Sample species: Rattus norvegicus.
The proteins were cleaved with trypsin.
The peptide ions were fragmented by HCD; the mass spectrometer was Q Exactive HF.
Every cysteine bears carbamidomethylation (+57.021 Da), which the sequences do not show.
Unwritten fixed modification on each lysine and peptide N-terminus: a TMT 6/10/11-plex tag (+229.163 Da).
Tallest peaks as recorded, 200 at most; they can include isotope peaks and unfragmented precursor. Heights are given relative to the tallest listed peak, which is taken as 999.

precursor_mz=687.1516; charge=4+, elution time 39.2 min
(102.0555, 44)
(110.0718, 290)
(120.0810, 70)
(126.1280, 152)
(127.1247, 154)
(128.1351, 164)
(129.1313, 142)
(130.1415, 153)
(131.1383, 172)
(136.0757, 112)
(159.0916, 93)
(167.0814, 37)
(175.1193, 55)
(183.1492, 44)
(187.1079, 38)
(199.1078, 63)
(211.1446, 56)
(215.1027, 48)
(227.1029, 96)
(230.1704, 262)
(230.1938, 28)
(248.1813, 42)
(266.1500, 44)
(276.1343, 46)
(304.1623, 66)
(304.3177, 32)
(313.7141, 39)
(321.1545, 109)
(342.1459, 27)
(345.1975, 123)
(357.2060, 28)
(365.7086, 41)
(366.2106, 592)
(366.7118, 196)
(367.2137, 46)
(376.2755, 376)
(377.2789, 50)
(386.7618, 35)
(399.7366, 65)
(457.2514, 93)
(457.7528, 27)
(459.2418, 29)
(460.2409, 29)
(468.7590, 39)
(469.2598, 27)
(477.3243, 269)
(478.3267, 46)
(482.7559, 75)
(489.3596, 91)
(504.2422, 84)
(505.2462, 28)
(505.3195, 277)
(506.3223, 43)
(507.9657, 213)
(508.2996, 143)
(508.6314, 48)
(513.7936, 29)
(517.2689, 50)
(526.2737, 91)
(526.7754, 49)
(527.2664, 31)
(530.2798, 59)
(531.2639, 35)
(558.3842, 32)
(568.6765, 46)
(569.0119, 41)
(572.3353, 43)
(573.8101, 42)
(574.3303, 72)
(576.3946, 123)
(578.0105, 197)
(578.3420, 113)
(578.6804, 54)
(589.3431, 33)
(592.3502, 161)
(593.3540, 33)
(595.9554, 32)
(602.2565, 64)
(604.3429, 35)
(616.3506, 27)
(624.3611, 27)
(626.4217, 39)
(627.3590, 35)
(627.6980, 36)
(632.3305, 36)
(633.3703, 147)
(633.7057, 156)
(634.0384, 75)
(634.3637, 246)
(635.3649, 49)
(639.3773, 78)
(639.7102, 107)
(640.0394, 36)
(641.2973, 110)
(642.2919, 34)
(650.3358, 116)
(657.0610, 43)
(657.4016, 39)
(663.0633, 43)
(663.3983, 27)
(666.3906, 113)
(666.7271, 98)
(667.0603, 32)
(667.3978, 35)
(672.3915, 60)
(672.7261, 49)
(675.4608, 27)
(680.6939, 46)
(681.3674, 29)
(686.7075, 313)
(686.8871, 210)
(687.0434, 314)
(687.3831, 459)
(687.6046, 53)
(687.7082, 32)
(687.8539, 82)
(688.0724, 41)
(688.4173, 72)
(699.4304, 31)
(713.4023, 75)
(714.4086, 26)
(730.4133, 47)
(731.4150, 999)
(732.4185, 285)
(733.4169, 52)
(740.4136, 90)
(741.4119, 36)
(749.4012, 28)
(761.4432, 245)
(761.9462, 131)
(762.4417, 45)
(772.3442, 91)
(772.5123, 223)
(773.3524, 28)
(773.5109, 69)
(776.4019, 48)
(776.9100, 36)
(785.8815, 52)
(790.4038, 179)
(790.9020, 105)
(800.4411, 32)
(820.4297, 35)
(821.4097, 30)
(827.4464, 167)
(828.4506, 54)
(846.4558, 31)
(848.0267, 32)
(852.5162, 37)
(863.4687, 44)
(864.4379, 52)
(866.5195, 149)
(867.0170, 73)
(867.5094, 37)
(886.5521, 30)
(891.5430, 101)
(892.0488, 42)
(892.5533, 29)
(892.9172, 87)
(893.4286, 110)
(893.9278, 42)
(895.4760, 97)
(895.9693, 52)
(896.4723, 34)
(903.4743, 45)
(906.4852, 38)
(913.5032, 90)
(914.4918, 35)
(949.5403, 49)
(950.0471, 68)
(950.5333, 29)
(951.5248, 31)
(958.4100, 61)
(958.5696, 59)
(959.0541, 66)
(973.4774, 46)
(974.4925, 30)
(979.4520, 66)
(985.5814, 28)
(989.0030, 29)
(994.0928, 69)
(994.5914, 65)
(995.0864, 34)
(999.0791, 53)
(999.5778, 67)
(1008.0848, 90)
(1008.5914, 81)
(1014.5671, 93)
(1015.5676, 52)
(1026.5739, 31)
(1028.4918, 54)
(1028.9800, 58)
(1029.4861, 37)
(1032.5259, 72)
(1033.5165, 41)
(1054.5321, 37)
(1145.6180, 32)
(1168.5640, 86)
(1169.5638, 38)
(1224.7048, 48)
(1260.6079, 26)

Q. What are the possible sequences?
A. DPLSANHSLKPLPSVPEEK
Conf.: 99%
Close rivals: nothing close

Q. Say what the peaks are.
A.
731.4150  y4
366.2106  y4^2+
376.2755  y1
110.0718  Imm-H
732.4185  y4 isotope
505.3195  y2
230.1704  intact tag
634.3637  y3
761.4432  b10^2+
507.9657  b10^3+
578.0105  b12^3+
366.7118  y4^2+ isotope
131.1383  tag reporter
827.4464  b6
128.1351  tag reporter
127.1247  tag reporter
130.1415  tag reporter
126.1280  tag reporter
866.5195  b12^2+
508.2996  b10^3+ isotope
129.1313  tag reporter
761.9462  b10^2+ isotope
345.1975  b1
578.3420  b12^3+ isotope
639.7102  b14^3+ isotope
891.5430  y12^2+
227.1029  int(PE)
1014.5671  y7
526.2737  b8^2+
1008.0848  b15^2+
1008.5914  b15^2+ isotope
639.3773  b14^3+
482.7559  b7^2+
713.4023  b5
867.0170  b12^2+ isotope
950.0471  b14-NH3^2+
999.5778  b15-H2O^2+ isotope
199.1078  int(PE-CO)
672.3915  b15^3+
211.1446  int(PL)
578.6804  b12^3+ 2nd isotope
828.4506  b6 isotope
999.0791  b15-H2O^2+
1015.5676  y7 isotope
733.4169  y4 2nd isotope
377.2789  y1 isotope
517.2689  b8-H2O^2+
949.5403  b14-H2O^2+
526.7754  b8^2+ isotope
635.3649  y3 isotope
672.7261  b15^3+ isotope
508.6314  b10^3+ 2nd isotope
1224.7048  y9
367.2137  y4^2+ 2nd isotope
762.4417  b10^2+ 2nd isotope
102.0555  Imm-E
183.1492  int(PL-CO)
506.3223  y2 isotope
892.0488  y12^2+ isotope
573.8101  b9-H2O^2+
187.1079  int(SV)
640.0394  b14^3+ 2nd isotope
604.3429  y9-NH3^2+
848.0267  y11^2+
558.3842  int(SLK)
892.5533  y12^2+ 2nd isotope
357.2060  y4-H2O^2+
616.3506  y3-H2O
624.3611  b4-H2O
714.4086  b5 isotope

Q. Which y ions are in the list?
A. y1, y2, y3, y4, y7, y9, y11 and y12.

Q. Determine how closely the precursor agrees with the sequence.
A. From the calculated m/z, 687.1493, an error of +3.3 ppm follows.